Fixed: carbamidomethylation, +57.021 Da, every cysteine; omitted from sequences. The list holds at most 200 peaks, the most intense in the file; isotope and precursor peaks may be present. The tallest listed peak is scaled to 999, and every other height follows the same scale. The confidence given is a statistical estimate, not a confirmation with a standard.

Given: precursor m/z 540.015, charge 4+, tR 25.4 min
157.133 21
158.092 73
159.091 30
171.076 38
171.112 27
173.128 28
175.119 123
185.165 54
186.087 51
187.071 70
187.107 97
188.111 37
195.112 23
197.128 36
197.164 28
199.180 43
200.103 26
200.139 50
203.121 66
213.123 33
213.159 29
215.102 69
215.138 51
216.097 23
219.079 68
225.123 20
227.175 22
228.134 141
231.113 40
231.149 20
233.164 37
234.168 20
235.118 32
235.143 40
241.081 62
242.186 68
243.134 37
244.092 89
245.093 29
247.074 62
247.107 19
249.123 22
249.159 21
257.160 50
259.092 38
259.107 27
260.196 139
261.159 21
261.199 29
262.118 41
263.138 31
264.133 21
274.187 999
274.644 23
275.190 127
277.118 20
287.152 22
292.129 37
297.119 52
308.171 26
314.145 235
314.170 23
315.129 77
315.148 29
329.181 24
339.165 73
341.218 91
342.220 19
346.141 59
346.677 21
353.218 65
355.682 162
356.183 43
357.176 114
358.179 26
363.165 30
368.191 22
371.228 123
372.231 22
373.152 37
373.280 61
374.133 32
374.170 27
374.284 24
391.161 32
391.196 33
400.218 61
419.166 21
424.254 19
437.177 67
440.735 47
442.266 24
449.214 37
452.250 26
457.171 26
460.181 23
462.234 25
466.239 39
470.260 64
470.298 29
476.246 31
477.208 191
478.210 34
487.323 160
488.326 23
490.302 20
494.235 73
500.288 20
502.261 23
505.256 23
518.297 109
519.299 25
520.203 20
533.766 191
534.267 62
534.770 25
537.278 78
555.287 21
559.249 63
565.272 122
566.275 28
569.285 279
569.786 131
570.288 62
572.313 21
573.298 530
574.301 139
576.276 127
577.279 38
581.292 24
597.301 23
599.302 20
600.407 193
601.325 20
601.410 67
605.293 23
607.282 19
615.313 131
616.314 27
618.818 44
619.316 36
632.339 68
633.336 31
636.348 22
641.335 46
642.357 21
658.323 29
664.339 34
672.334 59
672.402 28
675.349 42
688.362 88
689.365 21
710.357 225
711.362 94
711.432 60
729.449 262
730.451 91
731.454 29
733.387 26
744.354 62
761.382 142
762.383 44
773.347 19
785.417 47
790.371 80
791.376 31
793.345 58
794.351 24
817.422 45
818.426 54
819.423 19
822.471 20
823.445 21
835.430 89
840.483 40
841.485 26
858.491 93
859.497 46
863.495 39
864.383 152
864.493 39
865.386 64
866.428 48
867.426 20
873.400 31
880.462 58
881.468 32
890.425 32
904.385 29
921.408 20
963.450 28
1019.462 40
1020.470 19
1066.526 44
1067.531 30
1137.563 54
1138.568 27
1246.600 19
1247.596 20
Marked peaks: y1 175.12, y2 274.19, y3^2+ 195.11, y4 476.25, y5 573.30, y5^2+ 287.15, y6 710.36, y6^2+ 355.68, y7 823.45, y8 880.46, y8^2+ 440.74, y9^2+ 505.26, y10 1066.53, y10^2+ 533.77, y11 1137.56, y11^2+ 569.29, y12^2+ 618.82, b2 186.09, b3 314.15, b4 477.21, b5 576.28, b6 675.35, b7 790.37, b8 921.41, y2-17 257.16, y5-18 555.29, y6-18^2+ 346.68, b3-17 297.12, b4-17 460.18, b5-17 559.25, b6-17 658.32, b7-17 773.35, b8-17 904.39, a2 158.09, a4 449.21, internal VA 171.11, internal GE 187.07, internal VD-28 187.11, internal AQ 200.10, internal VD 215.10, internal DM-28 219.08, internal VAG 228.13, internal HP 235.12, internal YV-28 235.14, internal GEG 244.09, internal DM 247.07, internal YV 263.14, internal QY-28 264.13, internal QY 292.13, internal GIH 308.17, internal VVD 314.17, internal AGEG 315.13, internal VDM 346.14, internal VAGE 357.18, internal AQY 363.17, internal QYV 391.20, internal HPSD 437.18, internal AQYV 462.23, y2 iso1 275.19, b3 iso1 315.15, y6^2+ iso1 356.18, internal VAGE iso1 358.18, b4 iso1 478.21, y10^2+ iso1 534.27, y10^2+ iso2 534.77, y11^2+ iso1 569.79, y11^2+ iso2 570.29, y5 iso1 574.30, b5 iso1 577.28, y12^2+ iso1 619.32, y6 iso1 711.36, b7 iso1 791.38, y8 iso1 881.47, y10 iso1 1067.53, y11 iso1 1138.57
Interpretation: NAQYVVDMVAGEGIHPSDVR, 99%
PTMs: none; Formula: C92H145N27O31S; Monoisotopic mass: 2156.0321 Da; Matched intensity: 52%; Protein: Coenzyme F420 hydrogenase subunit alpha (frhA, P19496); Species: Methanothermobacter thermautotrophicus; Order taken from the database: N1-A2

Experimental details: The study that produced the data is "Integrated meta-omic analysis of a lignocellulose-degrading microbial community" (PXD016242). Sample conditions: organism: SEM1b microbial consortium (Ruminiclostridium thermocellum, Coprothermobacter proteolyticus, Methanothermobacter thermautotrophicus and others); material: cells from culture; medium: spruce cellulose medium; time: 18 h. Protease: trypsin. Instrument: Q Exactive; fragmentation: HCD.